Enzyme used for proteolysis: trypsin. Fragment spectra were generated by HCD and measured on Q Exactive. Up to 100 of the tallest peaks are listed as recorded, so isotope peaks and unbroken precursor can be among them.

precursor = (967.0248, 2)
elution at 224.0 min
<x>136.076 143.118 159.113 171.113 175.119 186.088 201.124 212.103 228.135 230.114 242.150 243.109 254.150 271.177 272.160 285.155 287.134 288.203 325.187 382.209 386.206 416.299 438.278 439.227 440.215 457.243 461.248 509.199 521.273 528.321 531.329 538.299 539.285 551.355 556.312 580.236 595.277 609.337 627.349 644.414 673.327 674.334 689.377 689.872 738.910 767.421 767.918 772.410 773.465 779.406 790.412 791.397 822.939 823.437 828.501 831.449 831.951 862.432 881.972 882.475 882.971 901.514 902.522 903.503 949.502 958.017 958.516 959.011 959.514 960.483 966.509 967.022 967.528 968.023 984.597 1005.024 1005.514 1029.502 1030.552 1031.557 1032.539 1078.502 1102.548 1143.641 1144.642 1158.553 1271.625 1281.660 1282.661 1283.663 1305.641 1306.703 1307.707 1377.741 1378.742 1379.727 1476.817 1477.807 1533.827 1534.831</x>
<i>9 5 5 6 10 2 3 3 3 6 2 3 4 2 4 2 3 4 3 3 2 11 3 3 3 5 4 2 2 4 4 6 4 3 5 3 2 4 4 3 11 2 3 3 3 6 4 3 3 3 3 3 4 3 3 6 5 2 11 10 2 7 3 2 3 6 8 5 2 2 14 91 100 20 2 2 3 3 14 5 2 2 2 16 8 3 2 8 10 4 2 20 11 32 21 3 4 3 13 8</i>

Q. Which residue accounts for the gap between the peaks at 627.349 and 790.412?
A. The gap is 163.063, which matches tyrosine (Y), residue mass 163.063.

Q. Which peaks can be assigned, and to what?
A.
136.076: Y immonium
143.118: a2+
171.113: b2+
175.119: y1+
186.088: internal-QG
212.103: internal-TQ-H2O
228.135: internal-GVA
230.114: internal-TQ
254.150: b3-H2O+
271.177: y2-NH3+
272.160: b3+
285.155: internal-QGV
287.134: internal-TQG
288.203: y2+
382.209: b4-H2O+
386.206: internal-TQGV
416.299: y3+
439.227: b5-H2O+
440.215: b5-NH3+
457.243: b5+
531.329: y4+
538.299: b6-H2O+
539.285: b6-NH3+
556.312: b6+
609.337: b7-H2O+
627.349: b7+
644.414: y5+
689.377: y11++
738.910: y12++
767.421: y13++
767.918: y13++ iso1
772.410: b8-H2O+
790.412: b8+
822.939: y14-NH3++
823.437: y14-NH3++ iso1
831.449: y14++
831.951: y14++ iso1
881.972: y15++
882.475: y15++ iso1
882.971: y15++ iso2
901.514: y7+
902.522: y7+ iso1
903.503: b9+
958.017: p-H2O++
958.516: p-NH3++
959.011: p-NH3++ iso1
959.514: p-NH3++ iso2
967.022: p++
967.528: p++ iso1
968.023: p++ iso2
1030.552: y8+
1031.557: y8+ iso1
1032.539: b10+
1143.641: y9+
1144.642: y9+ iso1
1271.625: b12-H2O+
1306.703: y10+
1307.707: y10+ iso1
1377.741: y11+
1378.742: y11+ iso1
1476.817: y12+
1477.807: y12+ iso1
1533.827: y13+
1534.831: y13+ iso1

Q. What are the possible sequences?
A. GLTQGVAYLEQEIDKLR (high, 99%)

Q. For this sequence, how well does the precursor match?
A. Theoretical m/z 967.0231; mass error +1.8 ppm.

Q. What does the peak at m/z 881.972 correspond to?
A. The m/z 881.972 peak is y15++, meaning the last 15 residues (TQGVAYLEQEIDKLR), charge 2+.

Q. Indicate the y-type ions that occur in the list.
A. y1, y2, y3, y4, y5, y7, y8, y9, y10, y11, y12, y13, y14 and y15.

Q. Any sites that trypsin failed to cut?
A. The peptide has 1, after K15.